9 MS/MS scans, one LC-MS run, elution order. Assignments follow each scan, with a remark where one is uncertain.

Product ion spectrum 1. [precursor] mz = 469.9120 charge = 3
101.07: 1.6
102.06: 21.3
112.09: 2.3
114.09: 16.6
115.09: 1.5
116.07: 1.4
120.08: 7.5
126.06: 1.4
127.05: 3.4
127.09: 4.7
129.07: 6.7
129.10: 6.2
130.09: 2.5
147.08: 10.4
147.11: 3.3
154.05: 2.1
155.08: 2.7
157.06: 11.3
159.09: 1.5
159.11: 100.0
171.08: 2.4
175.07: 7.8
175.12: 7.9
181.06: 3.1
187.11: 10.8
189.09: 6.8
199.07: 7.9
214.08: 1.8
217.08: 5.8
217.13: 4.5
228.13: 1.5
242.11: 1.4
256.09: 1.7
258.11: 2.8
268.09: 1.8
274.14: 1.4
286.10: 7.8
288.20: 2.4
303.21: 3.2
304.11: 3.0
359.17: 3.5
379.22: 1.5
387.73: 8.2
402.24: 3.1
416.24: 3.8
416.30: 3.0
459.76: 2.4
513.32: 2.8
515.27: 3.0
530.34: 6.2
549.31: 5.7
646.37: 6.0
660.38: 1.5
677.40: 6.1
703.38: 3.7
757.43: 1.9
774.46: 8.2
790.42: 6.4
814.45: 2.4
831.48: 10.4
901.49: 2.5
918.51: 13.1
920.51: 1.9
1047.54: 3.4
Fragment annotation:
175.12 → y1 +R
288.20 → y2 +L
402.24 → y3 +N
549.31 → y4 +F
646.37 → y5 +P
831.48 → y6 +K(cam)
416.24 → y6 2+
918.51 → y7 +S
459.76 → y7 2+
1047.54 → y8 +E
187.11 → b2 +SV
274.14 → b3 +S
814.45 → y6-NH3
901.49 → y7-NH3
515.27 → y8-H2O 2+
159.11 → a2
147.08 → internal-SS-CO
157.06 → internal-SS-H2O
175.07 → internal-SS
189.09 → internal-SE-CO
199.07 → internal-SE-H2O
217.08 → internal-SE
228.13 → internal-NL
286.10 → internal-SSE-H2O
304.11 → internal-SSE
359.17 → internal-PFN
102.06 → Imm-E
112.09 → Imm-R-NH3
120.08 → Imm-F
Rank 1: SVSSESK(cam)PFNLR (medium)

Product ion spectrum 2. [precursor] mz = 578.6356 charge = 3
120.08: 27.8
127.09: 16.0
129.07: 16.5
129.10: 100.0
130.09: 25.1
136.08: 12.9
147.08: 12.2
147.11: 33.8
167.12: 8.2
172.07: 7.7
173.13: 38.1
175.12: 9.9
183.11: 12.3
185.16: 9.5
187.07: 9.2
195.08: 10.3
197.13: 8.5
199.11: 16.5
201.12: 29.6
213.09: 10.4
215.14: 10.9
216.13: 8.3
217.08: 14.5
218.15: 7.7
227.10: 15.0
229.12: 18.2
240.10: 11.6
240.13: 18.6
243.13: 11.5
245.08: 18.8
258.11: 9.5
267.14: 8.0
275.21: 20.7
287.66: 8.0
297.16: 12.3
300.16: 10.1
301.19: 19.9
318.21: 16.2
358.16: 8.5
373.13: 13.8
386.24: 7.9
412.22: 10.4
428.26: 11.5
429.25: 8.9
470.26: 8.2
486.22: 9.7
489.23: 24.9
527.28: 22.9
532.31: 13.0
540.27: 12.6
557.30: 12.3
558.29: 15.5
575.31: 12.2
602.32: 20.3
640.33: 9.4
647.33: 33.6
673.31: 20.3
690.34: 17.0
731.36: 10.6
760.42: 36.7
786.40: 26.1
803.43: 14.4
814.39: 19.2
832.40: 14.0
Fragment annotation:
147.11 → y1 +K
318.21 → y2 +K(carb)
575.31 → y4 +EQ
690.34 → y5 +D
803.43 → y6 +L
489.23 → b5
602.32 → b6 +L
731.36 → b7 +E
832.40 → b8 +T
129.10 → y1-H2O
130.09 → y1-NH3
301.19 → y2-NH3
429.25 → y3-NH3
557.30 → y4-H2O
558.29 → y4-NH3
673.31 → y5-NH3
786.40 → y6-NH3
814.39 → b8-H2O
147.08 → a2
300.16 → internal-GEL
358.16 → internal-LDE
373.13 → internal-DEQ
486.22 → internal-LDEQ
Rank 1: SSKGELETVLDEQK(carb)K (fairly high)

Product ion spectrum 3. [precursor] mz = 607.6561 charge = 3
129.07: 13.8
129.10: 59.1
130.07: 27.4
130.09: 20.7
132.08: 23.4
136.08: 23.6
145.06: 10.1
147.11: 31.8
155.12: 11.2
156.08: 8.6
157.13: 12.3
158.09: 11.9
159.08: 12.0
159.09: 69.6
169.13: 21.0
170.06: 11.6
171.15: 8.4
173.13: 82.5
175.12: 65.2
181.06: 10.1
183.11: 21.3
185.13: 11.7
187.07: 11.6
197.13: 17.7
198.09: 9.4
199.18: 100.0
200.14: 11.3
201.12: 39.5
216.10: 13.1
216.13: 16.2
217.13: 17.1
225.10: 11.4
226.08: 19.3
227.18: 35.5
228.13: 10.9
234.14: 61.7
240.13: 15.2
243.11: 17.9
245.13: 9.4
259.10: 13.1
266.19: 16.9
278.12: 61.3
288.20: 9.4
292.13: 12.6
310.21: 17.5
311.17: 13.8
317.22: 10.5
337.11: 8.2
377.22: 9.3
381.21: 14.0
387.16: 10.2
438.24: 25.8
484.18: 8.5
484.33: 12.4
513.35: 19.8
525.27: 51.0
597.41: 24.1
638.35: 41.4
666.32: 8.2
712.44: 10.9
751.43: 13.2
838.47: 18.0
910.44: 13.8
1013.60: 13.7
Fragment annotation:
147.11 → y1 +K
234.14 → y2 +S
381.21 → y3 +F
438.24 → y4 +G
525.27 → y5 +S
638.35 → y6 +L
751.43 → y7 +I
838.47 → y8 +S
227.18 → b2 +LL
129.10 → y1-H2O
130.09 → y1-NH3
216.13 → y2-H2O
199.18 → a2
259.10 → internal-SGN
292.13 → internal-SGF
387.16 → internal-SGNQ
Rank 1: LLSGNQNQQSILSGFSK (high)

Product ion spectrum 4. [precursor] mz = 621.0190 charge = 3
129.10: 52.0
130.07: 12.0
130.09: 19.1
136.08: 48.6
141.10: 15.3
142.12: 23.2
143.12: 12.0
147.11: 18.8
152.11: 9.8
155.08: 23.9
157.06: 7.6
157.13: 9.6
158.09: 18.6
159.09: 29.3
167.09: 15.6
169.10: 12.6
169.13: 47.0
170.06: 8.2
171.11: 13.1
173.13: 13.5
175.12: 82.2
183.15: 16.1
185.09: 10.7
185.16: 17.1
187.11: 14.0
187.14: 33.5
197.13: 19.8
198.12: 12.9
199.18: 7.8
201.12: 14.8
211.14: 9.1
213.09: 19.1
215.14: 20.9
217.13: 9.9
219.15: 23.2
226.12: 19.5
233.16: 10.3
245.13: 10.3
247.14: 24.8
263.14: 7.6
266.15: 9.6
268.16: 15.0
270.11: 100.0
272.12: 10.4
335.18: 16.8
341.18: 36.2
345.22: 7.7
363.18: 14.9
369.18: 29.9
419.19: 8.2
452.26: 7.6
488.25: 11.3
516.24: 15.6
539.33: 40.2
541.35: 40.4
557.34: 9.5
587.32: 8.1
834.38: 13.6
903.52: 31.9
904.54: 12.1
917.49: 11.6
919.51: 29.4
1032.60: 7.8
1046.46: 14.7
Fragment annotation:
175.12 → y1 +R
345.22 → y3 +AV
541.35 → y5 +PV
903.52 → y9
452.26 → y9 2+
215.14 → b2 +LT
158.09 → y1-NH3
197.13 → b2-H2O
187.14 → a2
226.12 → internal-PAG
268.16 → internal-PVA
272.12 → internal-TP(ox)G
363.18 → internal-PAGH
419.19 → internal-GDVF
Rank 1: LTP(ox)GDVFVIPAGHPVAVR (very low) or LTPGDVFVIPAGH(ox)PVAVR (very low)

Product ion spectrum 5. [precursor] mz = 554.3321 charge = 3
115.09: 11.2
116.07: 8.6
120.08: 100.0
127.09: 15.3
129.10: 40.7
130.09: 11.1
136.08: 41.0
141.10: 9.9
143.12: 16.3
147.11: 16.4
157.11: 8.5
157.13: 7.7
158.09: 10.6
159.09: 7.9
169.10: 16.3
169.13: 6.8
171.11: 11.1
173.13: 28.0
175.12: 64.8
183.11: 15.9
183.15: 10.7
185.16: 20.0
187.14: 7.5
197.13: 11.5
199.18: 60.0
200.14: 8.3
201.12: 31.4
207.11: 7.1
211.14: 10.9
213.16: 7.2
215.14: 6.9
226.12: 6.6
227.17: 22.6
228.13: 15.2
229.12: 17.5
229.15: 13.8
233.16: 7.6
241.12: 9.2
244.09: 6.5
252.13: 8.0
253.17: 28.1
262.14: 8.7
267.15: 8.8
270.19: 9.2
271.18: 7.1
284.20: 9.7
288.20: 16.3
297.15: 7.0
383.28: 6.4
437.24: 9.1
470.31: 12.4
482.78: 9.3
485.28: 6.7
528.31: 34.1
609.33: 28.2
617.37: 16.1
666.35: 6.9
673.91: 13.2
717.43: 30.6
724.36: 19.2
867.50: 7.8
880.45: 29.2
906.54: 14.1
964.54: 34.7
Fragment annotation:
175.12 → y1 +R
288.20 → y2 +I
528.31 → y4 +PE(me)
964.54 → y8
482.78 → y8 2+
617.37 → y10 2+ +IR
673.91 → y11 2+ +L
717.43 → y12 2+ +S
228.13 → b3 +GGL
157.11 → y1-H2O
158.09 → y1-NH3
270.19 → y2-H2O
271.18 → y2-NH3
297.15 → b4-H2O
200.14 → a3
383.28 → internal-LIR
437.24 → internal-PPLE
Rank 1: GGLSLIRPPLEPE(me)IR (fairly high)

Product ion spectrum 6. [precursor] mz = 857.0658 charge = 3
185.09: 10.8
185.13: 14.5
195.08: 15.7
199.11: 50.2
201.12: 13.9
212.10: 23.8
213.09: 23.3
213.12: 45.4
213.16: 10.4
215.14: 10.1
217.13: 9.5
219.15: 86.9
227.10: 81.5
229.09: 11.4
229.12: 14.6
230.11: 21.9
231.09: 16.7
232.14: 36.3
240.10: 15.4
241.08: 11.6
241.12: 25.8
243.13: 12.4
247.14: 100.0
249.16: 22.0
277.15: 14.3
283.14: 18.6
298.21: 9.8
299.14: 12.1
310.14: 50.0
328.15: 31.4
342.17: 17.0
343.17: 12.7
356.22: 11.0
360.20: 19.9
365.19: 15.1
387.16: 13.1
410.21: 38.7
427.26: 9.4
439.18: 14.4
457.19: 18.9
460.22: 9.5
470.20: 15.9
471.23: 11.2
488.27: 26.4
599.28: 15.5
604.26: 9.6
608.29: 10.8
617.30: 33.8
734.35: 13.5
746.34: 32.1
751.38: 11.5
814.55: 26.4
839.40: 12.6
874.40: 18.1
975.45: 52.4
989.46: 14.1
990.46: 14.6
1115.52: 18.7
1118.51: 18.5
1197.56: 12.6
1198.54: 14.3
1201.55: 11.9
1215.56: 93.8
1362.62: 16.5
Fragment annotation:
232.14 → y2 +GR
360.20 → y3 +Q
617.30 → y5 +EQ
746.34 → y6 +E
874.40 → y7 +Q
975.45 → y8 +T
1118.51 → y9 +E(me)
1215.56 → y10 +P
608.29 → y10 2+
1362.62 → y11 +F
247.14 → b2 +VF
410.21 → b3 +Y
751.38 → b7
343.17 → y3-NH3
471.23 → y4-NH3
599.28 → y5-H2O
1197.56 → y10-H2O
1198.54 → y10-NH3
734.35 → b7-NH3
219.15 → a2
199.11 → internal-PE-CO
212.10 → internal-NP
213.12 → internal-PE(me)-CO
227.10 → internal-PE
229.09 → internal-GGN
230.11 → internal-TQ
241.12 → internal-PE(me)
249.16 → internal-YL-CO
277.15 → internal-YL
310.14 → internal-PET-H2O
328.15 → internal-PET
342.17 → internal-LGGN
457.19 → internal-PETE
604.26 → internal-PETEF
Rank 1: VFYLGGNPETEFPE(me)TQEEQQGR (fairly high)

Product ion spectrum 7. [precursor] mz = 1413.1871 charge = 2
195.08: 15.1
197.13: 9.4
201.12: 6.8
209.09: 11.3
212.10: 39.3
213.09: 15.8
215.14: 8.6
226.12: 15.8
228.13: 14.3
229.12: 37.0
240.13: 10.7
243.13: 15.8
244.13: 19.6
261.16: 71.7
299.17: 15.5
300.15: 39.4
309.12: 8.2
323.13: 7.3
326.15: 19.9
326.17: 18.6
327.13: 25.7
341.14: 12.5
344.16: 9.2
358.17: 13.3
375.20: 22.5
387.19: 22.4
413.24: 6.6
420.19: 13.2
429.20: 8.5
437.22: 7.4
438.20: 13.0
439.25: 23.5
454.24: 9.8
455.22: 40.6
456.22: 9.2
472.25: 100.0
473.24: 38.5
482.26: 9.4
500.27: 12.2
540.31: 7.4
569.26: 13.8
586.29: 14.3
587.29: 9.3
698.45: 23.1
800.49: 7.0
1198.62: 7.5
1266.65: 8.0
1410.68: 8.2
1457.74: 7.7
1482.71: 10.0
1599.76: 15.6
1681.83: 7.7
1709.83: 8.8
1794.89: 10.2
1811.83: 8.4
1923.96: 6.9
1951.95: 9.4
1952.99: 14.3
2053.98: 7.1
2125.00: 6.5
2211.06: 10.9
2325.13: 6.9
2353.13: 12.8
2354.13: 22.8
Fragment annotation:
261.16 → y2 +NK
375.20 → y3 +N
472.25 → y4 +P
586.29 → y5 +N
229.12 → b2 +LD
300.15 → b3 +A
413.24 → b4 +L
1266.65 → b11
1482.71 → b13 +SE
1709.83 → b16 +GGL
1951.95 → b18 +IE
2353.13 → b21 +TWN
244.13 → y2-NH3
358.17 → y3-NH3
454.24 → y4-H2O
455.22 → y4-NH3
569.26 → y5-NH3
2053.98 → y18-NH3
201.12 → a2
1681.83 → a16
1923.96 → a18
2325.13 → a21
212.10 → internal-NP
213.09 → internal-PD
215.14 → internal-LE-CO
228.13 → internal-GGL
243.13 → internal-LE
326.15 → internal-NPN
327.13 → internal-PDN
429.20 → internal-DALE
2354.13 → b21 isotope
Rank 1: LDALEPDNRIESEGGLIETWNPNNK with an M+1 precursor (medium)

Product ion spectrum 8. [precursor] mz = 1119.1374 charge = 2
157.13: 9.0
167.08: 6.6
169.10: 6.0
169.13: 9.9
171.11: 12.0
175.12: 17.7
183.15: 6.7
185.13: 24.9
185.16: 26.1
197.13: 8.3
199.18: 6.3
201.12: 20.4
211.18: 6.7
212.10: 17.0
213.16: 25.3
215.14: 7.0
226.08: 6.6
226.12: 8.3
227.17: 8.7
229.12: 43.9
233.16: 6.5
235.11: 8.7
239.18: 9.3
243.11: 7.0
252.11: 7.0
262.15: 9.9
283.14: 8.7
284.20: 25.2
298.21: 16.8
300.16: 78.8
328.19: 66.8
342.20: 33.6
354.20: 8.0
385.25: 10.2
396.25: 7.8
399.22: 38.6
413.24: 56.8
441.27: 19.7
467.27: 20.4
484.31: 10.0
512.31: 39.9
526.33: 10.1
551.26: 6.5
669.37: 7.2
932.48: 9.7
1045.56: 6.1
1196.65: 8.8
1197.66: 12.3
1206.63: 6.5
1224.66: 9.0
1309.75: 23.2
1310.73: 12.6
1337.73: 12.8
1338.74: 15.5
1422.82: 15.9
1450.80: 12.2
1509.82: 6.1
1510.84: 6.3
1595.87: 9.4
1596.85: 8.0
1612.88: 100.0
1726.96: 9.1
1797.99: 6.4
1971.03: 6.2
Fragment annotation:
1612.88 → y15
213.16 → b2 +VL
328.19 → b3 +D
441.27 → b4 +L
512.31 → b5 +A
185.16 → a2
484.31 → a5
283.14 → internal-PGQ
298.21 → internal-LAI
300.16 → internal-DLA
342.20 → internal-LDL
413.24 → internal-LDLA
467.27 → internal-PVNR
Rank 1: VLDLAIPVNRPGQLQSFLLSG (very low) or VLDLAIPVNRPGQIQSFLLSG (very low) or VLDLALPVNRPGQLQSFLLSG (very low)

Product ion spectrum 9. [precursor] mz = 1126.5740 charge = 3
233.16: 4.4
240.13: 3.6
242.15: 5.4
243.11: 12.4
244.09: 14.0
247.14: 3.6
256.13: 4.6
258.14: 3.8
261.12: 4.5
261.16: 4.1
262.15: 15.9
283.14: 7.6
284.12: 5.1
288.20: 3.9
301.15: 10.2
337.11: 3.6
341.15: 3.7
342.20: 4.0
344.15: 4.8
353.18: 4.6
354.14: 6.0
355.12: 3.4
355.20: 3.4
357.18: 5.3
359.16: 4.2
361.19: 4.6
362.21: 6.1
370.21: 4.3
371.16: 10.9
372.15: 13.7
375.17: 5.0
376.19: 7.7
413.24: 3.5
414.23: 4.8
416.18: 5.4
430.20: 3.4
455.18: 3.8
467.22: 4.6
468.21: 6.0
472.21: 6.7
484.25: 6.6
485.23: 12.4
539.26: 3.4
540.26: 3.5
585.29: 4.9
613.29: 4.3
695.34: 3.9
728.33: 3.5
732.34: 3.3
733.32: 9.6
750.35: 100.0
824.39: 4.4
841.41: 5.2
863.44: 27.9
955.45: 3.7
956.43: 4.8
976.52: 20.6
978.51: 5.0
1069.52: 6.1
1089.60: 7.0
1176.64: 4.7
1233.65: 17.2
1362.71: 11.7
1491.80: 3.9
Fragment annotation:
262.15 → y2 +SR
376.19 → y3 +N
539.26 → y4 +Y
261.12 → b2 +YP
359.16 → y3-NH3
243.11 → b2-H2O
371.16 → b3-H2O
372.15 → b3-NH3
484.25 → b4-H2O
485.23 → b4-NH3
613.29 → b5-H2O
728.33 → b6-H2O
841.41 → b7-H2O
956.43 → b8-H2O
1069.52 → b9-H2O
361.19 → a3
242.15 → internal-GAL
342.20 → internal-LDI
344.15 → internal-DLD
Rank 1: YPQLQ(deam)DLDIFISSVEIKEGALMLPHYNSR (very low) or YPQLQDLDIFISSVEIKEGALMLPHYN(deam)SR (very low) or YPQLQDLDIFISSVEIKEGALMLPHYNSR with an M+1 precursor (very low) or YPQ(deam)LQDLDIFISSVEIKEGALMLPHYNSR (very low)

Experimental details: Digestion protease: trypsin. Peptide fragmentation: HCD.